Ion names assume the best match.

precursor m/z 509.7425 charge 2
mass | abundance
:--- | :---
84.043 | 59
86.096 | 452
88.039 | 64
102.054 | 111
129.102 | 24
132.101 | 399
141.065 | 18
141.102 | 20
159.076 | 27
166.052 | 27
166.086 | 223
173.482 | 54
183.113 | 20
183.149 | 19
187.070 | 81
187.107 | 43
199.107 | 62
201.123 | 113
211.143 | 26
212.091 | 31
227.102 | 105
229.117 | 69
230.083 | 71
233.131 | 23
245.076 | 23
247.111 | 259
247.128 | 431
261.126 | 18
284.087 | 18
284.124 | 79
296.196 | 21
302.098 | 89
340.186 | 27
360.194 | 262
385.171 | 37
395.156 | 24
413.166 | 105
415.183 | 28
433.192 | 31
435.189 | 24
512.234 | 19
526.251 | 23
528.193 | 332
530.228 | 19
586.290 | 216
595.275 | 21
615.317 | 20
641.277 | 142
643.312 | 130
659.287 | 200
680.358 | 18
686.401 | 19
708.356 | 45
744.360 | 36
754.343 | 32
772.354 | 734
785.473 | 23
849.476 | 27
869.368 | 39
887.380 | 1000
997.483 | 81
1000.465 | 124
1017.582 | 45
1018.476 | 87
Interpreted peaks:
| m/z | ion |
|---|---|
| 132.10 | y1 +L |
| 247.13 | y2 +D |
| 433.19 | y4 +GE |
| 659.29 | y6 +PE |
| 247.11 | b2 +VM(ox) |
| 360.19 | b3 +L |
| 586.29 | b5 +PE |
| 643.31 | b6 +G |
| 772.35 | b7 +E |
| 887.38 | b8 +D |
| 229.12 | y2-H2O |
| 415.18 | y4-H2O |
| 641.28 | y6-H2O |
| 183.11 | b2-CH4SO |
| 296.20 | b3-CH4SO |
| 708.36 | b7-CH4SO |
| 754.34 | b7-H2O |
| 869.37 | b8-H2O |
| 615.32 | a6 |
| 744.36 | a7 |
| 1018.48 | p |
| 159.08 | EG-CO internal |
| 183.15 | LP-CO internal |
| 187.07 | EG internal |
| 199.11 | PE-CO internal |
| 211.14 | LP internal |
| 227.10 | PE internal |
| 233.13 | M(ox)L-CO internal |
| 245.08 | ED internal |
| 261.13 | M(ox)L internal |
| 284.09 | GED-H2O internal |
| 284.12 | PEG internal |
| 302.10 | GED internal |
| 340.19 | LPE internal |
| 413.17 | PEGE internal |
| 528.19 | PEGED internal |
| 86.10 | imm L/I |
| 88.04 | imm D |
| 102.05 | imm E |
Proposed peptides:
1) VM(ox)LPEGEDL (prob. 99%)
Molecular formula: C43H71N9O17S
Explained intensity: 83%
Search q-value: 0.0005
Order not fixed by the main ion series: V1-M2, P4-E5

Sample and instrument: Organism(s): Homo sapiens. Experimental condition: run type: fraction series; strain: SK-N-MC expressing HLA-A*02:01; material: cells; health: Ewing sarcoma; treatment: untreated; extract: HLA class I peptides (bb7.2 immunoprecipitation); fraction: 1. Sample preparation did not include digestion with a protease. Acquisition was done on Orbitrap Fusion.